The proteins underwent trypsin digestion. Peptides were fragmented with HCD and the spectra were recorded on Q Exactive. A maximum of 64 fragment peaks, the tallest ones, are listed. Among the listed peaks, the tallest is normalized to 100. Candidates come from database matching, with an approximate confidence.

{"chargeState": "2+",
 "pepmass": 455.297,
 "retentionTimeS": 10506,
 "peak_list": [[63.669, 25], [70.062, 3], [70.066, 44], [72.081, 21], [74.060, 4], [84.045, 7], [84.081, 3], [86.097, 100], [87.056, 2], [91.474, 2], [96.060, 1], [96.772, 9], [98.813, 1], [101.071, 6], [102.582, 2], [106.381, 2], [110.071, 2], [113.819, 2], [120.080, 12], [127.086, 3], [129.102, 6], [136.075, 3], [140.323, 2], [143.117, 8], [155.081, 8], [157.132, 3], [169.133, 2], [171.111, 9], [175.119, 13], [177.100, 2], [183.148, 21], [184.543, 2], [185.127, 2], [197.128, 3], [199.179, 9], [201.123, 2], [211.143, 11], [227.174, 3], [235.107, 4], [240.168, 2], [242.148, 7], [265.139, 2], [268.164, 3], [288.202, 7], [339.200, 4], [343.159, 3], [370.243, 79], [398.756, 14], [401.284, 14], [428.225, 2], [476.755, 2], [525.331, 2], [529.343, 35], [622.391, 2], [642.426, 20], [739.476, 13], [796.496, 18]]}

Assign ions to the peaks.
y1 +R = 175.12, y2 +L = 288.20, y3 +L = 401.28, y4 +Q = 529.34, y5 +L = 642.43, y6 +P = 739.48, y6++ = 370.24, y7 +G = 796.50, y7++ = 398.76, b2 +LG = 171.11, b3 +P = 268.16, b6 +LQL = 622.39, a2 = 143.12, a3 = 240.17, int. GP-CO = 127.09, int. GP = 155.08, int. PL-CO = 183.15, int. LL-CO = 199.18, int. PL = 211.14, int. LL = 227.17, int. LQ = 242.15, int. PLQ = 339.20, imm(P) = 70.07, imm(Q-NH3) = 84.05, imm(L/I) = 86.10, imm(Q) = 101.07

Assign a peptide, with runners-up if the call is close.
1) LGPLQLLR	0.99